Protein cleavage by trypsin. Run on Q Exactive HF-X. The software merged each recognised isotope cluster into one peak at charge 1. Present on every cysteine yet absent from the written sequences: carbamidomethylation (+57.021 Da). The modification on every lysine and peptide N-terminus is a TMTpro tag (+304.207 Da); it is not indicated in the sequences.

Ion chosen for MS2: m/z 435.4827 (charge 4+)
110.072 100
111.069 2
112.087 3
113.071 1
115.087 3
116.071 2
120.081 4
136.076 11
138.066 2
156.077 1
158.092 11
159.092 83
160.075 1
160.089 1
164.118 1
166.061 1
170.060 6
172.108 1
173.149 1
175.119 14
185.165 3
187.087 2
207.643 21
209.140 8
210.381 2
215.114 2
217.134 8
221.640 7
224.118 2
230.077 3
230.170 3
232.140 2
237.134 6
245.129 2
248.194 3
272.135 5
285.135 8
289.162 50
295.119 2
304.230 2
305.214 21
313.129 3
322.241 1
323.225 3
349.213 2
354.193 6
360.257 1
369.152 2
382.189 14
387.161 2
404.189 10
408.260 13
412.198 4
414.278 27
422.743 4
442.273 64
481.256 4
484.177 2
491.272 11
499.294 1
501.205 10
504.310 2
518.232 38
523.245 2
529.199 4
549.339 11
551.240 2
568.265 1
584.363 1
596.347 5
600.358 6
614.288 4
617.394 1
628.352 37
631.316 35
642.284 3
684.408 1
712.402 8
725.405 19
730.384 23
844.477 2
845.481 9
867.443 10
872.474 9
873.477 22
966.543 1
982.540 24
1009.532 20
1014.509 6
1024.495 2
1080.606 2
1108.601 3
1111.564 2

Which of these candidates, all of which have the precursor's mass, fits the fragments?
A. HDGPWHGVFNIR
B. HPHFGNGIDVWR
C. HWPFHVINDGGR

Candidate C, HWPFHVINDGGR.

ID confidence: 99%
Ion assignments:
* 110.07 = imm H
* 112.09 = imm R-NH3
* 120.08 = imm F
* 158.09 = y1-NH3
* 159.09 = imm W
* 175.12 = y1
* 209.14 = internal HV-CO
* 215.11 = y2-NH3
* 217.13 = internal PF-CO
* 221.64 = b1^2+
* 230.08 = internal ND
* 232.14 = y2
* 237.13 = internal HV
* 245.13 = internal PF
* 272.14 = y3-NH3
* 285.14 = internal FH
* 289.16 = y3
* 305.21 = intact tag
* 382.19 = internal PFH
* 387.16 = y4-NH3
* 404.19 = y4
* 414.28 = a1
* 442.27 = b1
* 481.26 = internal PFHV
* 501.21 = y5-NH3
* 518.23 = y5
* 568.27 = internal WPFH
* 600.36 = a2
* 614.29 = y6-NH3
* 628.35 = b2
* 631.32 = y6
* 725.41 = b3
* 730.38 = y7
* 844.48 = a4
* 867.44 = y8
* 872.47 = b4
* 1009.53 = b5
* 1014.51 = y9
* 1080.61 = a6
* 1108.60 = b6
* 1111.56 = y10